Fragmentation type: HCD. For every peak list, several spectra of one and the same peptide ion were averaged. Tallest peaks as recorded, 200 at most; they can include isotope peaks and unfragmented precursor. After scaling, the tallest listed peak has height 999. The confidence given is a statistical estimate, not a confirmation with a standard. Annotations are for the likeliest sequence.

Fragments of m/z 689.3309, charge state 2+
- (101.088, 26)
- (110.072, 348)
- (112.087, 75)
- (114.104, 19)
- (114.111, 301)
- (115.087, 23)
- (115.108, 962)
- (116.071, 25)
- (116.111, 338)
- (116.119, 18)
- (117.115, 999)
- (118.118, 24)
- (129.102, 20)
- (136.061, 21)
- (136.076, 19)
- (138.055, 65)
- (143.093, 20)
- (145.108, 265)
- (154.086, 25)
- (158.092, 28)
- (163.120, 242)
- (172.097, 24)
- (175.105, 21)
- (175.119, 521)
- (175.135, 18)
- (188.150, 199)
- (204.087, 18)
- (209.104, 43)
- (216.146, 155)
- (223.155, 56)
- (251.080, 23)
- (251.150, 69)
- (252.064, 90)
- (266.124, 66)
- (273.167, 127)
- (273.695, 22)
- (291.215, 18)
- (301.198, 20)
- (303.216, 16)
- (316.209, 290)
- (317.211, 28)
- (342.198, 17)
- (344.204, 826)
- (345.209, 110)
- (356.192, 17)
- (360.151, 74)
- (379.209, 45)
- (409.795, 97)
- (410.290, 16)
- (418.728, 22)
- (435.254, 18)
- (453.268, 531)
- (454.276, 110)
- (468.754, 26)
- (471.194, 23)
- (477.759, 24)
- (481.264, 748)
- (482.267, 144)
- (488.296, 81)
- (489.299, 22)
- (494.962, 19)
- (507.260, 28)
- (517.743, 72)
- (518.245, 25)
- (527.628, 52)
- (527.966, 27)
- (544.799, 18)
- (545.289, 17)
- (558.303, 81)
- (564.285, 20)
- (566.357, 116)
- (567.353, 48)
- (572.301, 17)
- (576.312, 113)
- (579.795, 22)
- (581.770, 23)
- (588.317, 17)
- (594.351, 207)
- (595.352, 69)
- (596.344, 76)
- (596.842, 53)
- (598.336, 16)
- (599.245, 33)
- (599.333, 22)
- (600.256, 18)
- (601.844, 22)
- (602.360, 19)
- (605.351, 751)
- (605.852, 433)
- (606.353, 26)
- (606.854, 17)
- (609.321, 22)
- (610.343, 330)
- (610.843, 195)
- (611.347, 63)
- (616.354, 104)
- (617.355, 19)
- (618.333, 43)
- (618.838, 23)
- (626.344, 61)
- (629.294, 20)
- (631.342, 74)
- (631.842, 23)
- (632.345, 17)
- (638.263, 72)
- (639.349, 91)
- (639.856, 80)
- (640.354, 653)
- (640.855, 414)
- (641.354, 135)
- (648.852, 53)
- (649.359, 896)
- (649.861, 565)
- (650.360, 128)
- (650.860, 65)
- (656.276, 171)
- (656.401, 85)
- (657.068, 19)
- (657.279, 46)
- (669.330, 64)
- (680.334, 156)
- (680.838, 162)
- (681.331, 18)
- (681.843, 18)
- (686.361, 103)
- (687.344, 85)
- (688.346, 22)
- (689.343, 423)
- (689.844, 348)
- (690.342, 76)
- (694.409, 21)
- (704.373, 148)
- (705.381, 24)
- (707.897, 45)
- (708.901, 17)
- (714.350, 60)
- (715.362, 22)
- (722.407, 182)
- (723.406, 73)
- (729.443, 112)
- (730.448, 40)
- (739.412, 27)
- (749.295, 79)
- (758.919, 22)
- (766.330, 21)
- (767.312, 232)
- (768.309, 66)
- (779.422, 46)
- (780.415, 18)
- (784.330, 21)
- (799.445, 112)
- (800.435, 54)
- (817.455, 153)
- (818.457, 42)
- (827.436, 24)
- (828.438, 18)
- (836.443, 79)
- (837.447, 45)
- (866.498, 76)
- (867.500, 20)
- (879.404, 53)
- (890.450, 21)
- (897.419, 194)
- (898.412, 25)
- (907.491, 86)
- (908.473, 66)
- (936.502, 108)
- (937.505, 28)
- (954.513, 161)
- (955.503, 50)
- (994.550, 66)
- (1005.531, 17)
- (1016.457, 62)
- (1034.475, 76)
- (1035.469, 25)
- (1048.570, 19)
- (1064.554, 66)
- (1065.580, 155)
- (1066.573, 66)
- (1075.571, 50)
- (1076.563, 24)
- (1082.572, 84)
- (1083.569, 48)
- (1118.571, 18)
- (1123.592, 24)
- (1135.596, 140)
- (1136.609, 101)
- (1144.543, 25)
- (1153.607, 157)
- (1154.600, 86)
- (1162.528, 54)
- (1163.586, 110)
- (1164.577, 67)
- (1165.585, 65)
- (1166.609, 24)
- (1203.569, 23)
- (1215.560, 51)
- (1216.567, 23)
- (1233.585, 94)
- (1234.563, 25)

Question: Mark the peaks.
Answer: {"175.119": "y1 +R", "784.330": "y6", "897.419": "y7 +L", "1034.475": "y8 +H", "517.743": "y8^2", "1162.528": "y9 +Q", "581.770": "y9^2", "216.146": "b1 +(itraq4)-A", "344.204": "b2 +Q", "481.264": "b3 +H", "594.351": "b4 +L", "1203.569": "b9", "158.092": "y1-NH3", "686.361": "y6-H3PO4", "766.330": "y6-H2O", "767.312": "y6-NH3", "799.445": "y7-H3PO4", "879.404": "y7-H2O", "936.502": "y8-H3PO4", "1016.457": "y8-H2O", "468.754": "y8-H3PO4^2", "1064.554": "y9-H3PO4", "1144.543": "y9-H2O", "188.150": "a1", "316.209": "a2", "453.268": "a3", "566.357": "a4", "640.354": "p-H3PO4^2", "680.334": "p-H2O^2", "680.838": "p-NH3^2", "689.343": "p^2", "223.155": "internal-HL-CO", "251.150": "internal-HL", "266.124": "internal-QH", "379.209": "internal-QHL", "110.072": "immonium H", "112.087": "immonium R-NH3", "145.108": "tag ion", "114.104": "reporter ion", "114.111": "reporter ion", "115.108": "reporter ion", "116.111": "reporter ion", "116.119": "reporter ion", "117.115": "reporter ion", "118.118": "reporter ion+i", "317.211": "a2+i", "345.209": "b2+i", "454.276": "a3+i", "482.267": "b3+i", "518.245": "y8^2+i", "567.353": "a4+i", "595.352": "b4+i", "640.855": "p-H3PO4^2+i", "641.354": "p-H3PO4^2+2i", "681.331": "p-NH3^2+i", "681.843": "p-NH3^2+2i", "689.844": "p^2+i", "690.342": "p^2+2i", "768.309": "y6-NH3+i", "898.412": "y7+i", "937.505": "y8-H3PO4+i", "1035.469": "y8+i"}

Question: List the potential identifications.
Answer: (itraq4)-AQHLAANWS(ph)R (very high, 99%)

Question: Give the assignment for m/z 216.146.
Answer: The ion observed at m/z 216.146 is b1. It represents the first residue (A), charge 1+.

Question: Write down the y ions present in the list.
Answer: y1, y6, y7, y8 and y9.

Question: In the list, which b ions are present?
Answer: b1, b2, b3, b4 and b9.

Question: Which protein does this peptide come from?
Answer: IQ domain-containing protein H (Iqch, Q9D2K4), residues 471 to 480.